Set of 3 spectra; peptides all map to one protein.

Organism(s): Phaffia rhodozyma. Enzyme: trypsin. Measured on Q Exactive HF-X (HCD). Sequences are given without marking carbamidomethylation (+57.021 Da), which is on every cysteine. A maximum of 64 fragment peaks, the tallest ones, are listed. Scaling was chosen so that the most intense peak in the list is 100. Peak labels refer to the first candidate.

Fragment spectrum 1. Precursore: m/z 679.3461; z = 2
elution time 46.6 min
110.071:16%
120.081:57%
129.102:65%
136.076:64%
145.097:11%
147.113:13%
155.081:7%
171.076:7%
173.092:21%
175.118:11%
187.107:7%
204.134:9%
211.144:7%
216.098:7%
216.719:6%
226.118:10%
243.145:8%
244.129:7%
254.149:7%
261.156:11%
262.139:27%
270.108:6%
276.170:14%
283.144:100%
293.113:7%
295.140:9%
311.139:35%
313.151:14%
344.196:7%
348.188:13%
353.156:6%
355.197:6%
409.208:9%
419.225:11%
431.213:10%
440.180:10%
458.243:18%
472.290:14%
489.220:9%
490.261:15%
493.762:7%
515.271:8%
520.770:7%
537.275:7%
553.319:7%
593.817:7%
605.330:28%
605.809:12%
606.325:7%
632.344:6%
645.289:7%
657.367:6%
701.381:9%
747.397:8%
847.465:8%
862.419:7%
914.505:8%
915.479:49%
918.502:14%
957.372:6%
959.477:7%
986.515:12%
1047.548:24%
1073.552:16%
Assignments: 262.139 = y2 +KD, 409.208 = y3 +F, 605.330 = y5 +PV, 847.465 = y7 +NK, 918.502 = y8 +A, 1047.548 = y9 +E, 605.809 = y10++ +Y, 311.139 = b2 +FY, 440.180 = b3 +E, 244.129 = y2-H2O, 490.261 = y4-H2O, 515.271 = y9-H2O++, 283.144 = a2, 243.145 = internal-NK, 276.170 = internal-FK, 293.113 = internal-YE, 344.196 = internal-PVF, 472.290 = internal-KPVF, 120.081 = imm F, 136.076 = imm Y
Top hit: FYEANKPVFKD (confidence 0.99)

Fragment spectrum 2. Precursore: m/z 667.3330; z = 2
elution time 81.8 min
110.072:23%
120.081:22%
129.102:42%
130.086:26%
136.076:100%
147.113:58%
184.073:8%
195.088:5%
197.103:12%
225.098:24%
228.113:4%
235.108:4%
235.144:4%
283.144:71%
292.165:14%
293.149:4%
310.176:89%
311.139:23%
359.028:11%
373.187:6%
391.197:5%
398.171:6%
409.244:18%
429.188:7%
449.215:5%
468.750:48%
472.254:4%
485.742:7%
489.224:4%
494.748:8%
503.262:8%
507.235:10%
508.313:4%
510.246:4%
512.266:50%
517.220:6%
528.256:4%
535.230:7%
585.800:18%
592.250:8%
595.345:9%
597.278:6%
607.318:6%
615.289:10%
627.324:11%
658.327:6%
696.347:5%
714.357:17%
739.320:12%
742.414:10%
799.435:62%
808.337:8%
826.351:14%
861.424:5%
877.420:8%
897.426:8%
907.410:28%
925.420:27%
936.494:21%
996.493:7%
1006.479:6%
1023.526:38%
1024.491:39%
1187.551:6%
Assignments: 147.113 = y1 +K, 310.176 = y2 +Y, 409.244 = y3 +V, 508.313 = y4 +V, 595.345 = y5 +S, 742.414 = y6 +F, 799.435 = y7 +G, 936.494 = y8 +H, 468.750 = y8++, 1023.526 = y9 +S, 512.266 = y9++, 585.800 = y10++ +F, 311.139 = b2 +YF, 398.171 = b3 +S, 535.230 = b4 +H, 592.250 = b5 +G, 739.320 = b6 +F, 826.351 = b7 +S, 925.420 = b8 +V, 1024.491 = b9 +V, 1187.551 = b10 +Y, 129.102 = y1-H2O, 130.086 = y1-NH3, 292.165 = y2-H2O, 293.149 = y2-NH3, 503.262 = y9-H2O++, 517.220 = b4-H2O, 808.337 = b7-H2O, 907.410 = b8-H2O, 1006.479 = b9-H2O, 283.144 = a2, 507.235 = a4, 897.426 = a8, 996.493 = a9, 658.327 = parent-H2O++, 195.088 = internal-HG, 197.103 = internal-SH-CO, 225.098 = internal-SH, 235.108 = internal-FS, 391.197 = internal-GFSV, 429.188 = internal-FSHG, 110.072 = imm H, 120.081 = imm F, 136.076 = imm Y
Top hit: YFSHGFSVVYK (confidence 0.99)

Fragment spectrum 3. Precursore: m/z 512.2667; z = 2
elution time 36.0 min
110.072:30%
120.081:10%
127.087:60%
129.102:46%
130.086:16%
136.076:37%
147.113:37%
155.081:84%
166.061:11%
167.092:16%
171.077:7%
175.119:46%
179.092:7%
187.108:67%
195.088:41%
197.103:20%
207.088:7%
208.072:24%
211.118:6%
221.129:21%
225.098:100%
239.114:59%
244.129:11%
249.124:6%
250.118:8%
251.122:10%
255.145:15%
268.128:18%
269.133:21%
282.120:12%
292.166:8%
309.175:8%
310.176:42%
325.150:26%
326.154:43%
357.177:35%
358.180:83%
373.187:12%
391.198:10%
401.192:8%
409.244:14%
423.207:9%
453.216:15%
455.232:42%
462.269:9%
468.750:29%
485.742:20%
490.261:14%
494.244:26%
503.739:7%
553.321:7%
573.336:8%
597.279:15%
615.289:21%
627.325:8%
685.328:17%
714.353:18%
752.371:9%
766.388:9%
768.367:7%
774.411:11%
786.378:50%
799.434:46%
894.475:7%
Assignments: 147.113 = y1 +K, 310.176 = y2 +Y, 409.244 = y3 +V, 799.434 = y7, 468.750 = y8++ +H, 225.098 = b2 +SH, 282.120 = b3 +G, 615.289 = b6 +FSV, 714.353 = b7 +V, 129.102 = y1-H2O, 130.086 = y1-NH3, 292.166 = y2-H2O, 207.088 = b2-H2O, 597.279 = b6-H2O, 197.103 = a2, 391.198 = internal-GFSV, 110.072 = imm H, 120.081 = imm F, 136.076 = imm Y
Top hit: SHGFSVVYK (confidence 0.99)

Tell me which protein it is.
Ketol-acid reductoisomerase, mitochondrial (A0A0F7SK34).

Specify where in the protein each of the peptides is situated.
YFSHGFSVVYK (170-180), SHGFSVVYK (172-180), FYEANKPVFKD (333-343).

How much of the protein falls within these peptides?
Coverage: 22 of 398 residues, 6%.